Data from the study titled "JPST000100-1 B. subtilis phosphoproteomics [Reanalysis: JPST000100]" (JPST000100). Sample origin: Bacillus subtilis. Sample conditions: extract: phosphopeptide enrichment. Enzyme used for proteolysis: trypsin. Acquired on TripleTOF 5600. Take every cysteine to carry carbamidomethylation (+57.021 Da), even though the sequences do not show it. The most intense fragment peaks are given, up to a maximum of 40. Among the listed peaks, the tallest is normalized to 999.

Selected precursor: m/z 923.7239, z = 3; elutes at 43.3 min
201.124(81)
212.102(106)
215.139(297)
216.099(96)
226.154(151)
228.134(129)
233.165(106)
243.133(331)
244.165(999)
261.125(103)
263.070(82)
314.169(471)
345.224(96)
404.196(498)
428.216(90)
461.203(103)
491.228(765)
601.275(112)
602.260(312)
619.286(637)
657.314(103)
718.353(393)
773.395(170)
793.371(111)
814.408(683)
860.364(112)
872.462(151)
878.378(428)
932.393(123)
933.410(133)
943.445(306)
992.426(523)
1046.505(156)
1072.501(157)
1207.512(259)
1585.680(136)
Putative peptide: LEALM(ox)DEGGLADCGNSQNCVQSCPK 0.90
Modifications: oxidation on M5
Molecular formula: C108H177N33O44S4
Calculated mass: 2768.1510 Da
Matched intensity: 74%
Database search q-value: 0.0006
Protein: Succinate dehydrogenase iron-sulfur subunit (sdhB, P08066)
Organism: Bacillus subtilis
Measured neutral mass: 2768.150 Da
Ions assigned:
- a2, 215.14
- int(SQ), 216.10
- y2-18, 226.15
- int(VQ), 228.13
- b2, 243.13
- y2, 244.17
- int(LM(ox)), 261.13
- int(M(ox)D), 263.07
- b3, 314.17
- y3, 404.20
- int(EALM(ox)), 461.20
- y4, 491.23
- y5-18, 601.28
- y5-17, 602.26
- y5, 619.29
- y6, 718.35
- y7-18, 860.36
- y7, 878.38
- b9, 932.39
- y8, 992.43
- y10, 1207.51
- b16-64, 1585.68